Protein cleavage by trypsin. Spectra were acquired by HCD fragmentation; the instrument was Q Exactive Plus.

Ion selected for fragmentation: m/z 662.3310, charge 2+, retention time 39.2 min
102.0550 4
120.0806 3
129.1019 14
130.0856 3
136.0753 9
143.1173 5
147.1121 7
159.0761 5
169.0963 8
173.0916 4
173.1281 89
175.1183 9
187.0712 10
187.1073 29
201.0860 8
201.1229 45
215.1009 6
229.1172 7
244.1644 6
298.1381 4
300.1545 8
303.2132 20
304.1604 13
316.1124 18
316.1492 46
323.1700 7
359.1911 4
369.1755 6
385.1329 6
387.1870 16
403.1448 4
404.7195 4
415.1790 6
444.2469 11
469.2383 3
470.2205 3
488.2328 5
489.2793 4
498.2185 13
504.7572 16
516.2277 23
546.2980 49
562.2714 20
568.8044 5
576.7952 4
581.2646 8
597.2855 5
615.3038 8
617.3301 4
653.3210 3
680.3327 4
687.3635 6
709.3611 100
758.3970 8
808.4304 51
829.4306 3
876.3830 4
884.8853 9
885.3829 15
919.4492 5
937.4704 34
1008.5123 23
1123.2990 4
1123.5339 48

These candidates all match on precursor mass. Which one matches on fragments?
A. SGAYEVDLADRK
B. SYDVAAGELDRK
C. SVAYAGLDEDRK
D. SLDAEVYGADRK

The answer is D.

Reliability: 99%
Explained peaks: 147.1121 [y1 +K]; 303.2132 [y2 +R]; 489.2793 [y4 +AD]; 546.2980 [y5 +G]; 709.3611 [y6 +Y]; 808.4304 [y7 +V]; 404.7195 [y7²⁺]; 937.4704 [y8 +E]; 469.2383 [y8²⁺]; 1008.5123 [y9 +A]; 504.7572 [y9²⁺]; 1123.5339 [y10 +D]; 562.2714 [y10²⁺]; 201.1229 [b2 +SL]; 316.1492 [b3 +D]; 387.1870 [b4 +A]; 516.2277 [b5 +E]; 129.1019 [y1-H2O]; 130.0856 [y1-NH3]; 298.1381 [b3-H2O]; 369.1755 [b4-H2O]; 498.2185 [b5-H2O]; 597.2855 [b6-H2O]; 173.1281 [a2]; 359.1911 [a4]; 488.2328 [a5]; 653.3210 [p-H2O²⁺]; 159.0761 [DA-CO internal]; 173.0916 [AE-CO internal]; 187.0712 [DA internal]; 201.0860 [AE internal]; 229.1172 [LD internal]; 300.1545 [LDA internal]; 316.1124 [DAE internal]; 415.1790 [DAEV internal]; 102.0550 [Imm-E]; 136.0753 [Imm-Y]